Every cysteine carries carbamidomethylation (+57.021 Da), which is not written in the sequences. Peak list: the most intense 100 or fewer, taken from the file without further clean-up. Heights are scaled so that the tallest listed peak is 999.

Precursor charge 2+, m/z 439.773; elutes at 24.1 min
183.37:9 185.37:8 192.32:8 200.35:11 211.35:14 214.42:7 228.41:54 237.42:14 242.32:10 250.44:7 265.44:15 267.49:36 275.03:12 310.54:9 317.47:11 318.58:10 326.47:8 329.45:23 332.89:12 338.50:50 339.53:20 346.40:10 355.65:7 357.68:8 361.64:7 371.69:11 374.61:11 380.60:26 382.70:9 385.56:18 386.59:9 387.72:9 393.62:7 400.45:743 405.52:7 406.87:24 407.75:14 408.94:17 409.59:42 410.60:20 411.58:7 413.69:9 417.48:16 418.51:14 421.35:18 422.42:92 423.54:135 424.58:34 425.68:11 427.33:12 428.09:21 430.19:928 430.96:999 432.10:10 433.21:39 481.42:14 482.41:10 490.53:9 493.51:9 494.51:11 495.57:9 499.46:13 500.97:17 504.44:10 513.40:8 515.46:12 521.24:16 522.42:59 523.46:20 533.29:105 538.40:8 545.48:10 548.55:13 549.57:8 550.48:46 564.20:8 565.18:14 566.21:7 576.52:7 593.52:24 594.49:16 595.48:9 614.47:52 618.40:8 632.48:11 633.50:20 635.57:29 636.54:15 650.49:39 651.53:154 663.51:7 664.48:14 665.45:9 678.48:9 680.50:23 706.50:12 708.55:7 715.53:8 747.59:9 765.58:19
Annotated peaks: b2 = 228.41, y2 = 267.49, b3 = 329.45, y3 = 380.60, precursor-H2O++ = 430.96, y5 = 550.48, y6-H2O = 633.50, y6 = 651.53
Best hit: LNTGILNK[Label:13C(6)], high
PTMs: a heavy SILAC label on K8; Theoretical neutral mass: 877.5328 Da; Bond coverage: 4 of 7

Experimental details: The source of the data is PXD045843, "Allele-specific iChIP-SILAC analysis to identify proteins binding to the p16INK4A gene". Origin (species): Homo sapiens. Experimental condition: strain: HCT116; material: cells; treatment: anti-FLAG immunoprecipitation (iChIP of p16INK4A locus). The proteins were cleaved with trypsin. Setup: LTQ Orbitrap Velos, CID. MS2 resolution: low (0.5 m/z tolerance).